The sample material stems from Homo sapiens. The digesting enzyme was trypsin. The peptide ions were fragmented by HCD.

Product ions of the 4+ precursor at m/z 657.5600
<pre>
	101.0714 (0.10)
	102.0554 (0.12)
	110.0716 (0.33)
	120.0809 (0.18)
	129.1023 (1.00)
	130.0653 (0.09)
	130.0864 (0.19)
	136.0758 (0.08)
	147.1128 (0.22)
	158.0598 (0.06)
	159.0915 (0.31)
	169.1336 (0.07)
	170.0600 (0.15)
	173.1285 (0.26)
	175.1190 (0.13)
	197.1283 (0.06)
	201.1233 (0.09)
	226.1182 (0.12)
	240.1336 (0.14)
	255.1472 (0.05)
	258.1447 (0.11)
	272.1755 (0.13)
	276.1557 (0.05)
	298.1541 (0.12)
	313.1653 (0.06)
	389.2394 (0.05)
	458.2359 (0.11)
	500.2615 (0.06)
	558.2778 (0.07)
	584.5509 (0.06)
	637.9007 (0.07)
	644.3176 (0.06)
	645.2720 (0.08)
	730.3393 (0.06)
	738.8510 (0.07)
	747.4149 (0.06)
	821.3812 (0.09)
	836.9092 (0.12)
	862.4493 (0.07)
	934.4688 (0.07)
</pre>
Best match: WKNMEKEHMDAIN[Deamidated]HDTKELEK - 50% or WKN[Deamidated]MEKEHMDAINHDTKELEK - 35%
The fragments leave the site open.
Matched peaks for the first candidate: y1 (147.1128), y2 (276.1557), y3 (389.2394), y7 (862.4493), y8 2+ (500.2615), y1-H2O (129.1023), y1-NH3 (130.0864), y2-H2O (258.1447), b2-NH3 (298.1541), immonium E (102.0554), immonium H (110.0716), immonium W (159.0915)